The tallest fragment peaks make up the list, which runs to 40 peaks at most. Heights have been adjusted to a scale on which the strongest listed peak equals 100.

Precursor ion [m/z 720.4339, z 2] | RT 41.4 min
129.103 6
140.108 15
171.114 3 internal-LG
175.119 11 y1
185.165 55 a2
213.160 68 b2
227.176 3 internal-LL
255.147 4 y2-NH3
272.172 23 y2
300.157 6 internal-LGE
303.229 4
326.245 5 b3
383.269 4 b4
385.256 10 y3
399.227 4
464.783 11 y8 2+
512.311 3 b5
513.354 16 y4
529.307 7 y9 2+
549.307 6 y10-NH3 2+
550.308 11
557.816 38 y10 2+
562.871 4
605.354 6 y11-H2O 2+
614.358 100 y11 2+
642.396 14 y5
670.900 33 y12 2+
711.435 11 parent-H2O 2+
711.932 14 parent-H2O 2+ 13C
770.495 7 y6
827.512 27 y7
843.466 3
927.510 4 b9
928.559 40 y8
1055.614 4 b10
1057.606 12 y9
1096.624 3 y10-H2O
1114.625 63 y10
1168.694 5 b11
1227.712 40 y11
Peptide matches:
* VLLGETGKEKLPR	99%
Calculated mass: 1438.8508 Da
Intensity explained: 93%
Bond coverage: 12 of 12
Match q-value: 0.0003
Observed mass: 1438.853 Da
Order not shown by the fragments: none

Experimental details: Taxonomy: Homo sapiens. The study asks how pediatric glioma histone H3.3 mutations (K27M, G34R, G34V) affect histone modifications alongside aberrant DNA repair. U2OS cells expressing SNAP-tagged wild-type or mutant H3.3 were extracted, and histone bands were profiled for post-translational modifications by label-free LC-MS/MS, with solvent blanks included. Sample details: strain: U2OS; material: cells (histone gel bands from total extract). Digestion of the proteins employed trypsin. Recorded with HCD fragmentation (instrument: Q Exactive HF).